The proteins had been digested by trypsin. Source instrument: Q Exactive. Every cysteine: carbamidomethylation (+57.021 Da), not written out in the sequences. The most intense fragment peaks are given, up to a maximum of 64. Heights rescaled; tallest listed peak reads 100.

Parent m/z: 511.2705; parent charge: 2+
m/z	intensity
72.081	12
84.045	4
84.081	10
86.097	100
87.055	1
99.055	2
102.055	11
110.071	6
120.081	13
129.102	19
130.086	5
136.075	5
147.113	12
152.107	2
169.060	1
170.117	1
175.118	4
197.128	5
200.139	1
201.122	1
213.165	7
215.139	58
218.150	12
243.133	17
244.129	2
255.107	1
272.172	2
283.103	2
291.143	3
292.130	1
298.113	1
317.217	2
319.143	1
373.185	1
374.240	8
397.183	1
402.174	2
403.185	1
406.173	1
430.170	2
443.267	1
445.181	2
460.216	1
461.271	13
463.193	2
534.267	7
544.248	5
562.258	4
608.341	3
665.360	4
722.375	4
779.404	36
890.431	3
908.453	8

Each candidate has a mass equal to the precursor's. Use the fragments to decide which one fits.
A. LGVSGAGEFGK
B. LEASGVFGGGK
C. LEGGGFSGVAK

C, that is, LEGGGFSGVAK. Tally of matched b and y ions: 2 for A, 4 for B and 11 for C.

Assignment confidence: secure
Peak assignments:
86.097 → immonium L/I
215.139 → a2
779.404 → y9
129.102 → y1-H2O
243.133 → b2
120.081 → immonium F
461.271 → y5
72.081 → immonium V
218.150 → y2
147.113 → y1
102.055 → immonium E
84.081 → immonium K-NH3
908.453 → y10
374.240 → y4
130.086 → y1-NH3
84.045 → immonium E-H2O
722.375 → y8
665.360 → y7
890.431 → y10-H2O
608.341 → y6
244.129 → int. SGV
317.217 → y3
200.139 → y2-H2O
201.122 → y2-NH3
292.130 → int. GFS